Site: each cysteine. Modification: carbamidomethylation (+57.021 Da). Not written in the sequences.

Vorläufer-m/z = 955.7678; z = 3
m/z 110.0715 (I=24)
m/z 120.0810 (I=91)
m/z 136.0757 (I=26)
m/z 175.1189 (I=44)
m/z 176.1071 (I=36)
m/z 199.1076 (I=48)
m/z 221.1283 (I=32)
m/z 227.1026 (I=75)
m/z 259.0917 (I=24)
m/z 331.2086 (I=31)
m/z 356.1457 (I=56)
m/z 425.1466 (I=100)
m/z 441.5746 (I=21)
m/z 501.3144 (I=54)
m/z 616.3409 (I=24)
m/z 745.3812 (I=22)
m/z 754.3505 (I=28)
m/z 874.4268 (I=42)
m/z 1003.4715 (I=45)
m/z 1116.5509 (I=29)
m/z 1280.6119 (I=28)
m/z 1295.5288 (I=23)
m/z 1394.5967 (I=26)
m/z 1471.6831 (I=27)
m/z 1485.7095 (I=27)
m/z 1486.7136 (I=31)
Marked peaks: 175.1189 is y1 +R, 331.2086 is y3 +GV, 501.3144 is y5 +AV, 616.3409 is y6 +D, 745.3812 is y7 +E, 874.4268 is y8 +E, 1003.4715 is y9 +E, 1116.5509 is y10 +L, 1471.6831 is y13 +PEE, 1295.5288 is b11, 1394.5967 is b12 +V, 221.1283 is a2, 199.1076 is internal PE-CO, 227.1026 is internal PE, 259.0917 is internal EE, 356.1457 is internal PEE, 110.0715 is H immonium, 120.0810 is F immonium, 136.0757 is Y immonium
Proposed peptide: FTDSCSSHPLYVPEELEEEDAVGVR
Certainty: 90%
Modifications: only the fixed ones | Elemental formula: C123H185N31O46S | Precursor error: +0.2 ppm | Cleavages seen: 10 of 24 | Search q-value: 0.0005 | Specificity: one end was not made by the enzyme | Stretches of unproven order: F1-Y11, P13-E15, A21-V22, G23-V24

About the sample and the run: This sample is of Rattus norvegicus origin. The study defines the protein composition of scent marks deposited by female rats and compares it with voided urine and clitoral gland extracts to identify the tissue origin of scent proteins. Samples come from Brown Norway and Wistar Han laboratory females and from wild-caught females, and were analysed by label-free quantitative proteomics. Scent marks, urine or clitoral gland extracts diluted in 25 mM ammonium bicarbonate, in-solution trypsin digestion; nanoLC C18 (50 cm) 3-40% acetonitrile gradient, Q Exactive or Q Exactive HF, DDA top-10 HCD, label-free quantification. Recorded for this sample: method: nanoLC-MS/MS, data-dependent acquisition, label-free. Proteins were digested with trypsin.